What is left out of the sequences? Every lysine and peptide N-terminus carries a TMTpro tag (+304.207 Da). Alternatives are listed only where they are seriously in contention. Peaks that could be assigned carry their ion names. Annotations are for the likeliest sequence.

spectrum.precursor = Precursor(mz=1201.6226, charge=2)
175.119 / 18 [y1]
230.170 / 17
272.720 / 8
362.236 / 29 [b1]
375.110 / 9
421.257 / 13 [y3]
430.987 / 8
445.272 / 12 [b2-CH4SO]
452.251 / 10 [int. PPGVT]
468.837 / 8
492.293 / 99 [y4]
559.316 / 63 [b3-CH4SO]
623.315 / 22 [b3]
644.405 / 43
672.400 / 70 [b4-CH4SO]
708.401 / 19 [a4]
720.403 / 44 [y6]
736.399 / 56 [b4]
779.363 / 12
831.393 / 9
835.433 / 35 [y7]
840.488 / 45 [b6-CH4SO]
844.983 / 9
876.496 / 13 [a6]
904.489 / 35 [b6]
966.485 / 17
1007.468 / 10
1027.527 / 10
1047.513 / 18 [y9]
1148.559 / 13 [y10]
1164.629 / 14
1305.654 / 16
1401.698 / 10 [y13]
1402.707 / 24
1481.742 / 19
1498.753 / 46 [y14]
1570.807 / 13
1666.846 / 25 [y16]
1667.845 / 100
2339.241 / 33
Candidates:
1. GM[+15.9949]NLPAPPGVTPDDLDAFVR: very high
PTMs: oxidation on M2; Formula: C100[13C]7H169N25[15N]2O33S; Mass error: +1.4 ppm; Explained intensity: 65%; From protein: Coiled-coil and C2 domain-containing protein 1B (Cc2d1b, Q8BRN9); Precursor neutral mass: 2401.231 Da

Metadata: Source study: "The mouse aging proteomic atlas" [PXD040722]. The sample analysed here came from Mus musculus. The sample: strain: C57BL/6J; genotype: wild type; mixed in run: ages 6, 15, 24 and 30 months. The protein sample was treated with trypsin for digestion. Instrument: Orbitrap Fusion Lumos.